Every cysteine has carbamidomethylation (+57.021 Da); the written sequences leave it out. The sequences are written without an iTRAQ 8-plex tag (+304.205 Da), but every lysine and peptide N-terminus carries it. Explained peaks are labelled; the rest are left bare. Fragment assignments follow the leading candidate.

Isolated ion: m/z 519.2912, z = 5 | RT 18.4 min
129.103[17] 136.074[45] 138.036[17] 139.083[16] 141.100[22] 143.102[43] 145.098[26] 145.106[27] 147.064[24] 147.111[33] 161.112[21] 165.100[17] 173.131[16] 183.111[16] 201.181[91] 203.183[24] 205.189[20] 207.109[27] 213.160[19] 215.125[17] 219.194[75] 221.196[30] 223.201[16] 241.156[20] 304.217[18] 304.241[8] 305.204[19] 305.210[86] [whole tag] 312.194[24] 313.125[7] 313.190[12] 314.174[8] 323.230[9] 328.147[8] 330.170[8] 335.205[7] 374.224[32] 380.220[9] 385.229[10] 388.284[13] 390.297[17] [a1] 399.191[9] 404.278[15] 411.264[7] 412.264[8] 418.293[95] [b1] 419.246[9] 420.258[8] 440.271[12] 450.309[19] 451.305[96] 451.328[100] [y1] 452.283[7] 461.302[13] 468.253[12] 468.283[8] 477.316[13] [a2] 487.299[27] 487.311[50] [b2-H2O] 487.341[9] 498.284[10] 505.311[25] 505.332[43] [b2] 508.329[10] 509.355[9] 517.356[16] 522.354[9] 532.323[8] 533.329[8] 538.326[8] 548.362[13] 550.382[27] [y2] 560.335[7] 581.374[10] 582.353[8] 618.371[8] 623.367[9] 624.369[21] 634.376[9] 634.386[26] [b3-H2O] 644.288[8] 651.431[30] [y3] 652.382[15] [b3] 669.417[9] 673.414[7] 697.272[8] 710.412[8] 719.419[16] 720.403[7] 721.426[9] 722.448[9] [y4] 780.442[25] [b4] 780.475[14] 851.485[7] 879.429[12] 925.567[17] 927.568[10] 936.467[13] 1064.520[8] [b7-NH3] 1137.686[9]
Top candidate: LSFQVSDKENGGATVK (very high)
Modifications: only the fixed ones; Theoretical neutral mass: 2591.4687 Da; Mass error: -18.9 ppm; Bond coverage: 8 of 15

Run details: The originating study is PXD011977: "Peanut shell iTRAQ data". The sample was taken from Arachis hypogaea. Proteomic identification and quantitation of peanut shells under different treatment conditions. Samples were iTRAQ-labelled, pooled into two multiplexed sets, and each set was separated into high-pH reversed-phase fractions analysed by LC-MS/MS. Sample details: run type: fraction series; material: shell; extract: high-pH reversed-phase peptide fraction; itraq channels: mixed treatment conditions. Peptides were produced with trypsin as the protease. Measured on TripleTOF 5600.